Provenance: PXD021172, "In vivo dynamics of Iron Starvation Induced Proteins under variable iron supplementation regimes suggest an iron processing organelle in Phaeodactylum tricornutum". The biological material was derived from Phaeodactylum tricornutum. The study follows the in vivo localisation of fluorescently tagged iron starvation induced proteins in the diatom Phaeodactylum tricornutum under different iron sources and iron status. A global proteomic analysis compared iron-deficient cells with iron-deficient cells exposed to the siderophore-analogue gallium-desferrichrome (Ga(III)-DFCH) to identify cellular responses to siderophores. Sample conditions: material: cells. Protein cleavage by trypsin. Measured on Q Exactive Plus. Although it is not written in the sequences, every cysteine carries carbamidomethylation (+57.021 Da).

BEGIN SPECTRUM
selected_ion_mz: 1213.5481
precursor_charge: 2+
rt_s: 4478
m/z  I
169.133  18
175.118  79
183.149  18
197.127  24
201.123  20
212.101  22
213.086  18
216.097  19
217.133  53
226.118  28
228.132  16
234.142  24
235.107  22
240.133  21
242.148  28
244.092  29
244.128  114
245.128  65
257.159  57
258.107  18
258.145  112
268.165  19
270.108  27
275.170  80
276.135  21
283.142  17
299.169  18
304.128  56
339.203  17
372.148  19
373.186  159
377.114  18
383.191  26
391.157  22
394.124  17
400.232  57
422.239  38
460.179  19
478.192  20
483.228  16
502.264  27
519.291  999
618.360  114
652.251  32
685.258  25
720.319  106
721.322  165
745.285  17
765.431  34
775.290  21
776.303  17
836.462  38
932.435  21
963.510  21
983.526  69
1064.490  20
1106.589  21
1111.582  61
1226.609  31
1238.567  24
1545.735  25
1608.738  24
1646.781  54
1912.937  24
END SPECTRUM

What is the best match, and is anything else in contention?
SSFSNEQTGDFDGAFAFVPFQK (0.99)

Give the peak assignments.
169.133  int. VP-CO
197.127  int. VP
216.097  int. NE-CO
217.133  int. PF-CO
235.107  int. SF
244.092  int. NE
245.128  int. PF
257.159  y2-H2O
258.107  int. EQ
258.145  y2-NH3
275.170  y2
276.135  int. FQ
304.128  b3-H2O
372.148  int. NEQ
373.186  int. PFQ
391.157  b4-H2O
422.239  y3
478.192  int. FSNE
502.264  y4-NH3
519.291  y4
618.360  y5
652.251  b6
765.431  y6
836.462  y7
983.526  y8
1111.582  y10
1226.609  y11
1545.735  y14
1646.781  y15

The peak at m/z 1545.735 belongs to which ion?
Ion y14 is the peak at m/z 1545.735: the last 14 residues (GDFDGAFAFVPFQK), charge 1+.

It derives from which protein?
Uncharacterized protein (PTTT1_LOCUS2404, A0A8J9X088), residues 19 to 40.

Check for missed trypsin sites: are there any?
None present.

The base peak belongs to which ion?
Assignment for m/z 519.291: y4, i.e. the last 4 residues (PFQK), charge 1+.